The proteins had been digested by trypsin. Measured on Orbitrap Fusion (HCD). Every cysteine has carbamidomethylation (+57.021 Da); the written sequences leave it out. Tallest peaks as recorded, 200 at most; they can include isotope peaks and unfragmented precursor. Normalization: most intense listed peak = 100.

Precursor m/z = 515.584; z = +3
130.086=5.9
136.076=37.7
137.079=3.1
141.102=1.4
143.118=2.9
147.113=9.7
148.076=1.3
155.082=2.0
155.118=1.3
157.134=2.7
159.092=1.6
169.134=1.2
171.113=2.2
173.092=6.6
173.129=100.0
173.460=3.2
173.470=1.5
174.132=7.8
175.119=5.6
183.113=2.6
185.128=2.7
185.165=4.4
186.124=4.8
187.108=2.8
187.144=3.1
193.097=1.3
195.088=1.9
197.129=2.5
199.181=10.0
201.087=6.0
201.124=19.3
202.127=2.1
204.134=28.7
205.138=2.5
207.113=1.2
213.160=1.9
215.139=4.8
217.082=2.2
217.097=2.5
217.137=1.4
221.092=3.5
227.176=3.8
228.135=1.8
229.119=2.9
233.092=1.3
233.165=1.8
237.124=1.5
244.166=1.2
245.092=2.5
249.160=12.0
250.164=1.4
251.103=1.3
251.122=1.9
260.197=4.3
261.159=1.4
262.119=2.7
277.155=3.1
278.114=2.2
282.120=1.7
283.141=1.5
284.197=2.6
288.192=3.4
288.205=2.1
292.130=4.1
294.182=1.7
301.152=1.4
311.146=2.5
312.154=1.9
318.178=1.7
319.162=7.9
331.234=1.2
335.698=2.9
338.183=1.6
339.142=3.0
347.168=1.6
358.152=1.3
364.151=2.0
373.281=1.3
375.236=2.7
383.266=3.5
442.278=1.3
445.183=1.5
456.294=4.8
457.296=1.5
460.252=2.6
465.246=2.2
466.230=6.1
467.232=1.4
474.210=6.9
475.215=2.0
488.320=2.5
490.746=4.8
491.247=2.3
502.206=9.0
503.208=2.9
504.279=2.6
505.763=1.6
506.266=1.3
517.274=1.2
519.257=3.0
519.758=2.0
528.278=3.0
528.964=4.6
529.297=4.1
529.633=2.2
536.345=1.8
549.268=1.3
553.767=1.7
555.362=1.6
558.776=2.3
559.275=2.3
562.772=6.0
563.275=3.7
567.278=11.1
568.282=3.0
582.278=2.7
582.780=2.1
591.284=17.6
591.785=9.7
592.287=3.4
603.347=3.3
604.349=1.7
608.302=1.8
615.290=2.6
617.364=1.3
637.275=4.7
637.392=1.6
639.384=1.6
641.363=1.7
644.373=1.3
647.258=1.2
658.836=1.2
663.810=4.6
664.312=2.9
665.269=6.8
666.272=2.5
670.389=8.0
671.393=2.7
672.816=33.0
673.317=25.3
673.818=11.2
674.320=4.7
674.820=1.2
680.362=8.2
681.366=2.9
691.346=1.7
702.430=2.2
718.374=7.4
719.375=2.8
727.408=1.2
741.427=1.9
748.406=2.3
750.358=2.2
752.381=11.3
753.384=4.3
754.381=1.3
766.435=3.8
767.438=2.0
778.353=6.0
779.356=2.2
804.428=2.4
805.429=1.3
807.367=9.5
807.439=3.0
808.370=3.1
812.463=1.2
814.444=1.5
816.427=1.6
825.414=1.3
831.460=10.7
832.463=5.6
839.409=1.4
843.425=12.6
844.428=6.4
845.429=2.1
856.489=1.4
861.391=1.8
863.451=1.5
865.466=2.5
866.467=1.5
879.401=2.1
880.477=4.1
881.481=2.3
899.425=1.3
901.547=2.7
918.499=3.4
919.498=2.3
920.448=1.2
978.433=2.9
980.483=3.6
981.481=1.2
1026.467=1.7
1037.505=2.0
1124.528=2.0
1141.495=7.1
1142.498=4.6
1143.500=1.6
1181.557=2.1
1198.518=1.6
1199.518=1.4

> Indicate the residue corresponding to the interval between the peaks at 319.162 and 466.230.
Gap of 147.068 observed, consistent with residue mass 147.068 for phenylalanine (F).

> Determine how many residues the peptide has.
The peptide is 14 residues long.

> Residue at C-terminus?
Lysine [K].

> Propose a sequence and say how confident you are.
SIYGSGHYITFDGK - firm, 99%

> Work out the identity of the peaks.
[(130.086, "y1-NH3"), (136.076, "immonium Y"), (137.079, "immonium Y M+1"), (147.113, "y1"), (173.129, "a2"), (174.132, "a2 M+1"), (183.113, "b2-H2O"), (186.124, "y2-H2O"), (187.108, "y2-NH3"), (187.144, "internal IT-CO"), (193.097, "internal YG-CO"), (195.088, "internal GH"), (197.129, "internal IT-H2O"), (201.124, "b2"), (202.127, "b2 M+1"), (204.134, "y2"), (205.138, "y2 M+1"), (215.139, "internal IT"), (221.092, "internal YG"), (249.160, "internal IY-CO"), (250.164, "internal IY-CO M+1"), (277.155, "internal IY"), (282.120, "internal SGH"), (301.152, "y3-H2O"), (319.162, "y3"), (339.142, "internal GSGH"), (358.152, "internal GHY"), (364.151, "internal TFD"), (445.183, "internal SGHY"), (466.230, "y4"), (467.232, "y4 M+1"), (490.746, "y8²⁺"), (491.247, "y8²⁺ M+1"), (519.257, "y9²⁺"), (519.758, "y9²⁺ M+1"), (549.268, "y5-H2O"), (553.767, "y10-H2O²⁺"), (562.772, "y10²⁺"), (563.275, "y10²⁺ M+1"), (567.278, "y5"), (568.282, "y5 M+1"), (582.278, "y11-H2O²⁺"), (582.780, "y11-H2O²⁺ M+1"), (591.284, "y11²⁺"), (591.785, "y11²⁺ M+1"), (592.287, "y11²⁺ M+2"), (663.810, "y12-H2O²⁺"), (664.312, "y12-H2O²⁺ M+1"), (672.816, "y12²⁺"), (673.317, "y12²⁺ M+1"), (673.818, "y12²⁺ M+2"), (674.320, "y12²⁺ M+3"), (680.362, "y6"), (681.366, "y6 M+1"), (825.414, "y7-H2O"), (843.425, "y7"), (844.428, "y7 M+1"), (845.429, "y7 M+2"), (980.483, "y8"), (981.481, "y8 M+1"), (1037.505, "y9"), (1124.528, "y10"), (1181.557, "y11")]

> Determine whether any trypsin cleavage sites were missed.
No.

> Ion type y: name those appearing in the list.
y1, y2, y3, y4, y5, y6, y7, y8, y9, y10, y11 and y12.